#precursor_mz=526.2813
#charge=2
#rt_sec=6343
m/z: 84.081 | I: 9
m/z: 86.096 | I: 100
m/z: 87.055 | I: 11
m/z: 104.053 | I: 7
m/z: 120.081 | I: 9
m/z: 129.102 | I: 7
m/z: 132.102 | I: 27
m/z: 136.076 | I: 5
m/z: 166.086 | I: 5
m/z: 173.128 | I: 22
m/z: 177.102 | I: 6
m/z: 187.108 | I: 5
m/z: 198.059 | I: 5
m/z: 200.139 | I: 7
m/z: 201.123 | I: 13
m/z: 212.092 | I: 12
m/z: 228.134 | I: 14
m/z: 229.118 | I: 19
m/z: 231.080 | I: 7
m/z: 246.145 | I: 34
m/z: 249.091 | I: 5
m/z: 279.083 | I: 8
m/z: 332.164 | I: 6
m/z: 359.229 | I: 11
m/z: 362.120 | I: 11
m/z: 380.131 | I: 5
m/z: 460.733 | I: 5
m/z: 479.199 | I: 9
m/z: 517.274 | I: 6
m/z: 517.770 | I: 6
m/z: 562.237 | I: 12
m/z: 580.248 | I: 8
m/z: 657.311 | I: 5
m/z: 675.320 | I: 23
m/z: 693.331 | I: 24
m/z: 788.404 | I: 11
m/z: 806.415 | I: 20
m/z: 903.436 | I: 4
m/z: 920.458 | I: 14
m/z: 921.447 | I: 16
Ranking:
1. SLMM(+15.99)TIINL: 95%
Mods: oxidation on M4
Monoisotopic mass: 1050.5453 Da
Share of listed intensity explained: 82%
Bonds covered: 7 of 8
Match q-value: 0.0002
Species: Homo sapiens
Observed mass: 1050.548 Da
Stretches of unproven order: S1-L2
Assignments: y1 +L at 132.102, y2 +N at 246.145, y3 +I at 359.229, b2 +SL at 201.123, b3 +M at 332.164, b4 +M(+15.99) at 479.199, b5 +T at 580.248, b6 +I at 693.331, b7 +I at 806.415, b8 +N at 920.458, y2-H2O at 228.134, y2-NH3 at 229.118, b5-H2O at 562.237, b6-H2O at 675.320, b7-H2O at 788.404, b8-NH3 at 903.436, a2 at 173.128, parent-H2O++ at 517.274, parent-NH3++ at 517.770, internal M(+15.99)T-H2O at 231.080, internal M(+15.99)T at 249.091, internal MM(+15.99) at 279.083, internal MM(+15.99)T-H2O at 362.120, internal MM(+15.99)T at 380.131, immonium L/I at 86.096, immonium N at 87.055, immonium M at 104.053

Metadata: This one is from Homo sapiens. Experimental condition: run type: fraction series; strain: SK-N-MC expressing HLA-A*02:01; material: cells; health: Ewing sarcoma; treatment: interferon gamma; dose: 100 IU/mL; time: 24 h; extract: HLA class I peptides (bb7.2 immunoprecipitation); fraction: 6. Digestion enzyme: none used. Setup: Orbitrap Fusion, HCD.